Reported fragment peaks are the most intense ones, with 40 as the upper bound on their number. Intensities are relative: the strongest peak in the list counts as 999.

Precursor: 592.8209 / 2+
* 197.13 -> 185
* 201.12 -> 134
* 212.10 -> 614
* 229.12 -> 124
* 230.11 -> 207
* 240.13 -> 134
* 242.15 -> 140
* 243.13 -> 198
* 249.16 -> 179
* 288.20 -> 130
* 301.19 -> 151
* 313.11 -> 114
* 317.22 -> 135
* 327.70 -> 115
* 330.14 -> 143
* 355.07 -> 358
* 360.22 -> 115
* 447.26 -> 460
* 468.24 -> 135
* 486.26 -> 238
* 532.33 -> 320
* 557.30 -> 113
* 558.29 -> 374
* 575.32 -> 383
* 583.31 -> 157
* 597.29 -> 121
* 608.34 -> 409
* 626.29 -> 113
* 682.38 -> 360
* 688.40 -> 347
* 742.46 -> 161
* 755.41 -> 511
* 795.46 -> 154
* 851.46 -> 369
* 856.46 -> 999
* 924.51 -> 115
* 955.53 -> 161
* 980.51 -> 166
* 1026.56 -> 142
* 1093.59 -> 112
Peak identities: y8 856.46; b3-H2O 212.10; y7 755.41; y4-NH3 447.26; y6 608.34; b3 230.11; y9 955.53; y10 1026.56; y3 317.22
Top hit: GTAVTFGSFGLK
Probability: 0.99
Theoretical neutral mass: 1183.6237 Da
Precursor error: +3.0 ppm
Intensity explained: 38%
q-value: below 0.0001
Protein: Large ribosomal subunit protein uL16 (rplP, Q8KAH9)
Organism: Chlorobaculum tepidum
Neutral mass: 1183.627 Da
Order taken from the database: G1-T2, G7-F9, G10-K12
Likely interfering peptide: LDKEPVIEYLQSNVK (3+), giving b2 229.12; y3 360.22; b4 486.26; y5 575.32; b5 583.31; b6 682.38; y6 688.40; b7 795.46; y7 851.46; b8 924.51; y8 980.51; y9 1093.59

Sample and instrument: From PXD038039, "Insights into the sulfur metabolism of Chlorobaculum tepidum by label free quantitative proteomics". The sample derives from Chlorobaculum tepidum TLS. Experimental condition: material: whole cell lysate; time: 20 hours post incubation. Proteins were subjected to digestion with trypsin. The peptide ions were fragmented by HCD.